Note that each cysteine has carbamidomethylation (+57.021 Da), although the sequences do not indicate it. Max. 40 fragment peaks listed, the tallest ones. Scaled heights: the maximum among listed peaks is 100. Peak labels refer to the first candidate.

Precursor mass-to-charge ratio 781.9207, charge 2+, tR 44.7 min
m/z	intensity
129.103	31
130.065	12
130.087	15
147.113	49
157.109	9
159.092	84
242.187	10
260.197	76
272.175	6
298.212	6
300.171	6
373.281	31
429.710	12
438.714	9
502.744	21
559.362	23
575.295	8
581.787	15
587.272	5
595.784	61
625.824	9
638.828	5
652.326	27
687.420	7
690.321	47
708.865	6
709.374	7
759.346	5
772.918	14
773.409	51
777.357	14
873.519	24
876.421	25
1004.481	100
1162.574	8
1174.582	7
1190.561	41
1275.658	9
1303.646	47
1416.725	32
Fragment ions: 147.113: y1 | 260.197: y2 | 373.281: y3 | 559.362: y4 | 687.420: y5 | 873.519: y7 | 575.295: b5 | 690.321: b6 | 777.357: b7 | 876.421: b8 | 438.714: b8++ | 1004.481: b9 | 502.744: b9++ | 1190.561: b10 | 595.784: b10++ | 1303.646: b11 | 652.326: b11++ | 1416.725: b12 | 708.865: b12++ | 129.103: y1-H2O | 130.087: y1-NH3 | 242.187: y2-H2O | 759.346: b7-H2O | 429.710: b8-H2O++ | 587.272: b10-NH3++ | 1275.658: a11 | 772.918: prec-H2O++ | 773.409: prec-NH3++ | 272.175: internal WL-CO | 300.171: internal WL | 159.092: imm(W)
Plausible peptides:
1. RFAAEDSVQWLLK (confident, 99%)
Modified residues: none
Elemental formula: C72H111N19O20
Monoisotopic mass: 1561.8253 Da
Precursor mass error: +1.0 ppm
Intensity explained: 92%
Precursor neutral mass: 1561.827 Da
Residues whose order the peaks leave open: R1-E5

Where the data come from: The sample: run type: standard. Ions fragmented via HCD. The sample consists of synthetic peptides.